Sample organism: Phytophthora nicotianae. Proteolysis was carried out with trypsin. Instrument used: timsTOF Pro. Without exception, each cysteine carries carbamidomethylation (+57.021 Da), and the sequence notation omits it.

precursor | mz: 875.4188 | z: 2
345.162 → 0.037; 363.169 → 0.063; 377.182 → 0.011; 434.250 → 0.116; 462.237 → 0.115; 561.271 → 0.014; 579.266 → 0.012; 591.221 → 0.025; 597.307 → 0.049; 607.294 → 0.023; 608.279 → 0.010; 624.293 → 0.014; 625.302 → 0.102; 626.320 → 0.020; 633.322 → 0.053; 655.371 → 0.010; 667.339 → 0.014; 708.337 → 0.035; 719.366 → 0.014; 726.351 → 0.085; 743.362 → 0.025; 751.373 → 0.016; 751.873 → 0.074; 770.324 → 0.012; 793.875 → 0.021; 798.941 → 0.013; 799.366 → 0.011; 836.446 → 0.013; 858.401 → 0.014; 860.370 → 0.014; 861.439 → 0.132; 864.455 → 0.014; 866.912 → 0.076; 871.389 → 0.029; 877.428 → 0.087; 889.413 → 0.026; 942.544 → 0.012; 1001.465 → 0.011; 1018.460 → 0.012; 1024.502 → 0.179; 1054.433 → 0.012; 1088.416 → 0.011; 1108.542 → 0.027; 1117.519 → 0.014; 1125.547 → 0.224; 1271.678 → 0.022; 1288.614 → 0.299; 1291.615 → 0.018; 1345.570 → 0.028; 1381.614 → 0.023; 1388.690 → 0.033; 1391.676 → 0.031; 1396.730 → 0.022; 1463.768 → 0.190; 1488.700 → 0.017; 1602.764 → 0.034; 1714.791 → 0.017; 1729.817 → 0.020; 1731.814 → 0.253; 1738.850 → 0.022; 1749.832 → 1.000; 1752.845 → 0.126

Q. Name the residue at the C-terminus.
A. K, that is, lysine.

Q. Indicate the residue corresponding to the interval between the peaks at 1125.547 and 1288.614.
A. Here the gap is 163.067, a match for tyrosine (Y) with its residue mass of 163.063.

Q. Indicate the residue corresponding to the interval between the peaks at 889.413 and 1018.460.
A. Taking the difference yields 129.047, in agreement with glutamate (E), residue mass 129.043.

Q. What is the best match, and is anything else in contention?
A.
1. FTNVYTYEVDGNTVK: almost certain

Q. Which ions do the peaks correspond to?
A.
b3-H2O 345.162
b3 363.169
int. NVY 377.182
b4 462.237
a5 597.307
b5-H2O 607.294
b5-NH3 608.279
b5 625.302
y6 633.322
b6-H2O 708.337
b6 726.351
y13++ 751.373
y8 861.439
precursor-NH3++ 866.912
b7 889.413
b8 1018.460
y9 1024.502
b9 1117.519
y10 1125.547
y11 1288.614
y14 1602.764

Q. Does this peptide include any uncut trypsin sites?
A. None.

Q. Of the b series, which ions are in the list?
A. b3, b4, b5, b6, b7, b8 and b9.